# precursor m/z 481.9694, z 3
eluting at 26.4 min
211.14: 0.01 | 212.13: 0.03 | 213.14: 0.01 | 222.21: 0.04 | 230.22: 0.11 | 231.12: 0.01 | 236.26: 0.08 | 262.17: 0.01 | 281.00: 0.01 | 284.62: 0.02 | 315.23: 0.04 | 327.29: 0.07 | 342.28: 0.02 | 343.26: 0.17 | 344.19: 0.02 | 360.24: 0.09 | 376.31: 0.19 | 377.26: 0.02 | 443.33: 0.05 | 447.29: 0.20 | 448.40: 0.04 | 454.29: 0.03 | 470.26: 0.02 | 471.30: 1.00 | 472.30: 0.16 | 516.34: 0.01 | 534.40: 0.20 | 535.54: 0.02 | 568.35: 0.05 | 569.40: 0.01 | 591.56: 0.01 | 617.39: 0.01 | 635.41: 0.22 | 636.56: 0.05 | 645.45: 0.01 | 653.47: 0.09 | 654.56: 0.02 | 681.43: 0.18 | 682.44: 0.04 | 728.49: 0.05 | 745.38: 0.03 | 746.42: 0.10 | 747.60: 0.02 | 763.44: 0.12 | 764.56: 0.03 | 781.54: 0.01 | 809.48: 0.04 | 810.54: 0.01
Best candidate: [TMT6plex]-LQPIQTSAK[TMT6plex], probability 99%
Chemical formula: C59[13C]8H116N14[15N]2O18
Calculated mass: 1442.8863 Da
Precursor error: +0.1 ppm
Matched intensity: 83%
Bond coverage: 8 of 8
Precursor neutral mass: 1442.886 Da
Marked peaks: 236.26 (b2^2) | 315.23 (a1) | 343.26 (b1) | 376.31 (y1) | 377.26 (y1 M+1) | 443.33 (a2) | 447.29 (y2) | 448.40 (y2 M+1) | 454.29 (b2-NH3) | 471.30 (b2) | 472.30 (b2 M+1) | 534.40 (y3) | 535.54 (y3 M+1) | 568.35 (b3) | 569.40 (b3 M+1) | 635.41 (y4) | 636.56 (y4 M+1) | 653.47 (a4) | 681.43 (b4) | 682.44 (b4 M+1) | 746.42 (y5-NH3) | 747.60 (y5-NH3 M+1) | 763.44 (y5) | 764.56 (y5 M+1) | 809.48 (b5) | 810.54 (b5 M+1)

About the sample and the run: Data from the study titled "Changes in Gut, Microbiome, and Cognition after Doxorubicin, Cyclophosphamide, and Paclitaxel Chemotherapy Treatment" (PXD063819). The sample originates from Mus musculus. Cleaved with trypsin. Acquisition was done on Orbitrap Eclipse. Fragments were measured at unit resolution, so match them within 0.5 m/z.